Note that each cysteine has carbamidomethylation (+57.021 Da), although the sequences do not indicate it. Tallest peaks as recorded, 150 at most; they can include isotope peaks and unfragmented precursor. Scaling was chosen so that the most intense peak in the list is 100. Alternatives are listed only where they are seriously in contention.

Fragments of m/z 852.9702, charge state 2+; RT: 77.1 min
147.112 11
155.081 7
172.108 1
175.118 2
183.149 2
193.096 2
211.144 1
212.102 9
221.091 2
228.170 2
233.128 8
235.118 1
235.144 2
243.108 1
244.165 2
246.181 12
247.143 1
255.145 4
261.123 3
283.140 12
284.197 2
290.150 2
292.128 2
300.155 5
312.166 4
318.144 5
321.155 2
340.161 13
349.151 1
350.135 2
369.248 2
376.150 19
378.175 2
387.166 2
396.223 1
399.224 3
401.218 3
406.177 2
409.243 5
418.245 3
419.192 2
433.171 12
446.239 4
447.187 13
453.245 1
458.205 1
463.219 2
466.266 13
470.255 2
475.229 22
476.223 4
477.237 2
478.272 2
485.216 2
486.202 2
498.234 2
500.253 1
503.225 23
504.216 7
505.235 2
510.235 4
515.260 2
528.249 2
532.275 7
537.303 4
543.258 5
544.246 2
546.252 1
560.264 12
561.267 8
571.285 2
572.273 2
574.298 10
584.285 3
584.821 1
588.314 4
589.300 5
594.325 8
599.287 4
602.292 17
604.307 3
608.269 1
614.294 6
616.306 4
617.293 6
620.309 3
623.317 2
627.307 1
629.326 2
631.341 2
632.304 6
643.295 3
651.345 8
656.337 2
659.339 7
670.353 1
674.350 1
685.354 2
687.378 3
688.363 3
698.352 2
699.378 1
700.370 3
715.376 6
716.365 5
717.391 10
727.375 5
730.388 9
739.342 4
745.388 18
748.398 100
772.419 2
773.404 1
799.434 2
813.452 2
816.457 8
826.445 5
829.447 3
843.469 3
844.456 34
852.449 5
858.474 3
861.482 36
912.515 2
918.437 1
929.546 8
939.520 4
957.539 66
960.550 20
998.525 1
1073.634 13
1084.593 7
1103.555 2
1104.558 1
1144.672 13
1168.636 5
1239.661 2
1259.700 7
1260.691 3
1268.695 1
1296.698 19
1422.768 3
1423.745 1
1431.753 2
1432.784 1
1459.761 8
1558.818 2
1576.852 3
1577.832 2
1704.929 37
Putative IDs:
1. KGPYDALVLPGGAGYVK: secure, 99%
Formula: C80H125N19O22 | Theoretical neutral mass: 1703.9247 Da | Mass error: +0.7 ppm | Intensity explained: 71% | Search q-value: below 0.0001
Matched peaks:
mz,ion
147.11,y1
155.08,int GP
183.15,int LP-CO
193.10,int GY-CO
211.14,int LP
212.10,int PGG
221.09,int GY
228.17,y2-H2O
233.13,int PY-CO
243.11,int GGAG
246.18,y2
261.12,int PY
283.14,int PGGA
284.20,int ALV
292.13,int AGY
300.16,int DAL
318.14,int GPY
340.16,int PGGAG
349.15,int GAGY
350.14,int YDA
376.15,int PYD
399.22,int DALV
409.24,y3
418.25,a4
433.17,int GPYD
446.24,b4
447.19,int PYDA
463.22,int YDAL
466.27,y4
503.23,int PGGAGY
537.30,y5
543.26,b5-H2O
584.82,b12 2+
594.33,y6
604.31,a6
614.29,b6-H2O
632.30,b6
651.35,y7
659.34,int PYDALV
717.39,a7
727.38,b7-H2O
730.39,b15 2+
745.39,b7
748.40,y8
816.46,a8
826.45,b8-H2O
844.46,b8
861.48,y9
929.55,a9
957.54,b9
960.55,y10
1073.63,y11
1144.67,y12
1168.64,b12
1259.70,y13
1268.70,a14
1296.70,b14
1422.77,y14
1459.76,b15
1558.82,b16
1704.93,p

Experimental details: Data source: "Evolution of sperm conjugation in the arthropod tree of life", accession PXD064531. Sample conditions: organism: Cuerna striata; material: spermatostyles (pooled from several males); extract: SDS-PAGE gel slice, in-gel tryptic digest; fraction: gel slice 4. Digested with trypsin. The data come from Orbitrap Fusion Lumos.